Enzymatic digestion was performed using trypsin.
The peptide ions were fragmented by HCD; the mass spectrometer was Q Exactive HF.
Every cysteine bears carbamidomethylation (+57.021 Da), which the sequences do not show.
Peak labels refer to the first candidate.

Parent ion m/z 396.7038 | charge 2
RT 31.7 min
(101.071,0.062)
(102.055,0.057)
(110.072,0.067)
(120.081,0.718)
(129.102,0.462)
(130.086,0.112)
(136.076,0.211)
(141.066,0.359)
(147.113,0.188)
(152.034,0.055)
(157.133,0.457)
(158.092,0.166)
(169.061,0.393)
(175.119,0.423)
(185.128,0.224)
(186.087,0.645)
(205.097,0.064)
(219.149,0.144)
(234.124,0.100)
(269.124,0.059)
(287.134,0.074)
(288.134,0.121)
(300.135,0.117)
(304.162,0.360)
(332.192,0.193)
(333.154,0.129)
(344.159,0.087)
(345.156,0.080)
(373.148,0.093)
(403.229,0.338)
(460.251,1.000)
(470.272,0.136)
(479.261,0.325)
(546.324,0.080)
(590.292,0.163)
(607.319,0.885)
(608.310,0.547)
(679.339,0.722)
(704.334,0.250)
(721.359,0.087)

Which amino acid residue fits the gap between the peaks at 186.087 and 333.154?
The step is 147.067; phenylalanine (F) has residue mass 147.068 and matches it.

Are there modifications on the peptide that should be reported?
No, there is none to report.

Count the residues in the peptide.
It has 7 residues.

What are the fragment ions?
y1 (175.12), y2 (304.16), y3 (403.23), y4 (460.25), y5 (607.32), y6 (721.36), b2 (186.09), b3 (333.15), y2-NH3 (287.13), y5-NH3 (590.29), y6-NH3 (704.33), b2-NH3 (169.06), b4-NH3 (373.15), a2 (158.09), int. FG (205.10), E immonium (102.06), F immonium (120.08)

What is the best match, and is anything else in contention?
ANFGVER
Posterior probability: 99%

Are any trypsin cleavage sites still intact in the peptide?
Zero.

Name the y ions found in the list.
y1, y2, y3, y4, y5 and y6.

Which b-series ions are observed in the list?
b2 and b3.

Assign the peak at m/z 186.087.
The ion at m/z 186.087 is b2, corresponding to the first 2 residues (AN), charge 1+.